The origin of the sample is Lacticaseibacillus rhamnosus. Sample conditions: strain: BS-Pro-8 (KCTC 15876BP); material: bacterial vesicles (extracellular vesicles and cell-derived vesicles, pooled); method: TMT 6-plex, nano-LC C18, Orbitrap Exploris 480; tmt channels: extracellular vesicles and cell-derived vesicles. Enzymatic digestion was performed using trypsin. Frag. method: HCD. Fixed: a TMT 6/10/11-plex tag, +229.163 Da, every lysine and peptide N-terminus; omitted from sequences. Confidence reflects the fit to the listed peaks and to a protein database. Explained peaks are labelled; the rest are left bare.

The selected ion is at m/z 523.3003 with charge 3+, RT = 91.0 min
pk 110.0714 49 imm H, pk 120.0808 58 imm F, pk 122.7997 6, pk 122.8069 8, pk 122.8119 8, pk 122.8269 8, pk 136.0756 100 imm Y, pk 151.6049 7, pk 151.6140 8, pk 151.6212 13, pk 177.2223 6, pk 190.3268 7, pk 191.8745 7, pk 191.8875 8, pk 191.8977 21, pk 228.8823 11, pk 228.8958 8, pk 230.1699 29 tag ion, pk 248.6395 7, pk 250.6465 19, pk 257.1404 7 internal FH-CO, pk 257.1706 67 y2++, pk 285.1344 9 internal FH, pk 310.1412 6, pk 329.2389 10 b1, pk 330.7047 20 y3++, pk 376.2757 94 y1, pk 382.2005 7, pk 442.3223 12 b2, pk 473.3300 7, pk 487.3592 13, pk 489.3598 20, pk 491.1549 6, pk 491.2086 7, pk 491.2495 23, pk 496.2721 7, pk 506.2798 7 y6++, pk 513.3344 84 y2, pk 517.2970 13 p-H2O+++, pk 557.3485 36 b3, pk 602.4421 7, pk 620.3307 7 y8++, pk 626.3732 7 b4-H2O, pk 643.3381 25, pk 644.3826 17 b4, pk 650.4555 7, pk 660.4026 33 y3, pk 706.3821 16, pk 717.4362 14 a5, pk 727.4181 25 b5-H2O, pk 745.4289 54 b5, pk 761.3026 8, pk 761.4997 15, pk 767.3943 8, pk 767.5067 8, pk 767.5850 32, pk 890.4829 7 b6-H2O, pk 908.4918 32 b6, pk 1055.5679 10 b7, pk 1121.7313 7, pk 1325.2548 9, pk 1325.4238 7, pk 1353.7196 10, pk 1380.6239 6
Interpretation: VIDSTYFHK, near certain
Calculated monoisotopic mass: 1566.8812 Da
Explained intensity: 66%
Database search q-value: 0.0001
Precursor neutral mass: 1566.879 Da
Order taken from the database: none